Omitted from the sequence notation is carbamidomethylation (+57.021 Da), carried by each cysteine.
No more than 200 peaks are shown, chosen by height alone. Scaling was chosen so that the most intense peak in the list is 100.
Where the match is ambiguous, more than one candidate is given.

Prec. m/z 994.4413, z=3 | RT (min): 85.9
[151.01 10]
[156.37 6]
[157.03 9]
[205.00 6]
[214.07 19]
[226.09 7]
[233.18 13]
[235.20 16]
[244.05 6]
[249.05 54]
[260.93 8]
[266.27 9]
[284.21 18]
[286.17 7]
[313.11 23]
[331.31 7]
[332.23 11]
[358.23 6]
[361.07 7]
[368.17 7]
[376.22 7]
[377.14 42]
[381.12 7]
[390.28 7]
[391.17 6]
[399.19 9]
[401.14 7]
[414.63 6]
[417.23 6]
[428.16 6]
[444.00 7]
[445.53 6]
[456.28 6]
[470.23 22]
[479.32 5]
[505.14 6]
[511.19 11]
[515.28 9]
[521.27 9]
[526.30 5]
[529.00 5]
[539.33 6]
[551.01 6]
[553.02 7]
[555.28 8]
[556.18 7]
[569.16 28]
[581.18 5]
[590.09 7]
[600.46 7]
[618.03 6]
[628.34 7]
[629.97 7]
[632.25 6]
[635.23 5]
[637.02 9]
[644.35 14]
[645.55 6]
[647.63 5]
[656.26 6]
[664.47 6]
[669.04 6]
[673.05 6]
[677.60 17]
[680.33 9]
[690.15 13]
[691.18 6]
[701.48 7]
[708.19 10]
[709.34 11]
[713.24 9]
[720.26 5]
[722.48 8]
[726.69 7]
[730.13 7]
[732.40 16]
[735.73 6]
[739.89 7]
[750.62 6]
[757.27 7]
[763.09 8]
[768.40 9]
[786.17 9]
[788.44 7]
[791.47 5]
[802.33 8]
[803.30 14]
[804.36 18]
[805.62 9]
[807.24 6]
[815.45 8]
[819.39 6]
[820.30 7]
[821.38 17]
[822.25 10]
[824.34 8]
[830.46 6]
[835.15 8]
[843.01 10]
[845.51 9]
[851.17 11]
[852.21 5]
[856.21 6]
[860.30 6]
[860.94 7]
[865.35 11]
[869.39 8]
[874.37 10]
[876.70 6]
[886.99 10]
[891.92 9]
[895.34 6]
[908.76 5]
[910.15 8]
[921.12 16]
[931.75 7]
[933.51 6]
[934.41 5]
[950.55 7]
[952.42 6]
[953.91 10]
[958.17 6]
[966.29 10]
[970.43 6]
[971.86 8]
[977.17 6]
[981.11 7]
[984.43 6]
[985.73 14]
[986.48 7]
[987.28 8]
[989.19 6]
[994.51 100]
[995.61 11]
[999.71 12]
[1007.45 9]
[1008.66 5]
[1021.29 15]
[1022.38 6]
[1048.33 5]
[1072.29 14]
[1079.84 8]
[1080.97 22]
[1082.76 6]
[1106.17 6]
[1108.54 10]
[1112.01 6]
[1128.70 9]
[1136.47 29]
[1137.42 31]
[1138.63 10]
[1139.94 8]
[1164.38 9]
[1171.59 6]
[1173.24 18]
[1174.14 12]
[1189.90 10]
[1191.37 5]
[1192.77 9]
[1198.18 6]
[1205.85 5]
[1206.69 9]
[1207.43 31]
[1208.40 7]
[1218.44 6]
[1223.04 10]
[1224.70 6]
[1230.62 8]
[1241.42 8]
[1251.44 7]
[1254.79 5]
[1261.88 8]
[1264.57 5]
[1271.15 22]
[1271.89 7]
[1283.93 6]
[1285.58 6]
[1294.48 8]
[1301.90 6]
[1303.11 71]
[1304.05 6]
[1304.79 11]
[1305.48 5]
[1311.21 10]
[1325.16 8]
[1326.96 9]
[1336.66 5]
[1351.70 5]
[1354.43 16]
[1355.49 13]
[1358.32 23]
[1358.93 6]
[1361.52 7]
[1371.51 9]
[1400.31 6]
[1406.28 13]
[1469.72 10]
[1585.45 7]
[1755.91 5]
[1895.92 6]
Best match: TM[+15.9949]QPYAIYNEDGLDFADM[+15.9949]AAYVADHK
Match confidence: almost certain, 99%
Modifications: oxidation on M2 and oxidation on M18 | Formula: C131H189N31O45S2 | Theoretical neutral mass: 2980.2895 Da | Error: +4.2 ppm | Intensity explained: 31% | Backbone bonds with an ion: 19 of 25 | Protein match: Glutamate dehydrogenase (gluD, D6GU59) | Measured neutral mass: 2980.302 Da
Peak annotations: 249.05 is b2 | 284.21 is y2 | 377.14 is b3 | 399.19 is y3 | 456.28 is b4-18 | 470.23 is y4 | 569.16 is y5 | 708.19 is b6 | 732.40 is y6 | 735.73 is y13^2+ | 803.30 is y7 or b7-18 | 804.36 is b7-17 | 820.30 is y15^2+ | 821.38 is b7 | 822.25 is b7 iso1 | 874.37 is y8 | 981.11 is b17^2+ | 984.43 is b8 | 999.71 is y18^2+ | 1021.29 is y9 | 1022.38 is y9 iso1 | 1080.97 is y19^2+ | 1136.47 is y10 | 1137.42 is y20^2+ | 1173.24 is y21^2+ | 1198.18 is b21-18^2+ | 1207.43 is y11 | 1208.40 is y11 iso1 | 1254.79 is y22^2+ | 1303.11 is y23^2+ | 1336.66 is y12-18 | 1354.43 is y12 | 1355.49 is y12 iso1 | 1358.32 is y24-18^2+ | 1469.72 is y13

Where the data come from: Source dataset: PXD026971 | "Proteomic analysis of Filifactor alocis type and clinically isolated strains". The sample was prepared from Filifactor alocis. Sample conditions: material: cells; medium: fastidious anaerobe agar; time: 3 days; extract: tryptic digest (PreOmics iST). Enzymatic digestion was performed using trypsin. MS instrument: Orbitrap Fusion | fragmentation: HCD. Low-resolution MS/MS; allow 0.5 m/z on fragment masses.